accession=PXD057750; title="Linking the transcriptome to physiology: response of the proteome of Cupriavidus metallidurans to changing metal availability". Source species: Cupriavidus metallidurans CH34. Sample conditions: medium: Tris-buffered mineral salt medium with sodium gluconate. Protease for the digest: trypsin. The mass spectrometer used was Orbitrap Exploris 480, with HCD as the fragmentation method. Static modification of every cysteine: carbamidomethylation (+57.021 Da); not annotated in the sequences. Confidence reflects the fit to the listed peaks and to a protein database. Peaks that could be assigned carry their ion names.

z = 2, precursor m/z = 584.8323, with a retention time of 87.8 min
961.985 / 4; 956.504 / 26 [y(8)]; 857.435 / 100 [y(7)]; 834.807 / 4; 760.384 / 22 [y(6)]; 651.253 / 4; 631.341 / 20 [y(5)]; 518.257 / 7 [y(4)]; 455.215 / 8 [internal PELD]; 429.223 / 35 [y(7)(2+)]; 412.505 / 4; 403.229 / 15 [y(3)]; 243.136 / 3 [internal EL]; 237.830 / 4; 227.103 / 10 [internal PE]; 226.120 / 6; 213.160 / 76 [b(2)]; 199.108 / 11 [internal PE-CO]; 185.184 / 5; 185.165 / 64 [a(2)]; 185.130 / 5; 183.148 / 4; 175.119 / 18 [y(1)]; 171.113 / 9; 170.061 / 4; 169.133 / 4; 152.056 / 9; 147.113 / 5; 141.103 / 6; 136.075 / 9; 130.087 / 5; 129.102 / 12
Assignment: LVVPELDVER
Certainty: very high
Modifications: none; Calculated monoisotopic mass: 1167.6499 Da; Cleavages seen: 7 of 9; Protein match: Ribosomal RNA small subunit methyltransferase G (rsmG, Q1LHJ9); Taxon: Cupriavidus metallidurans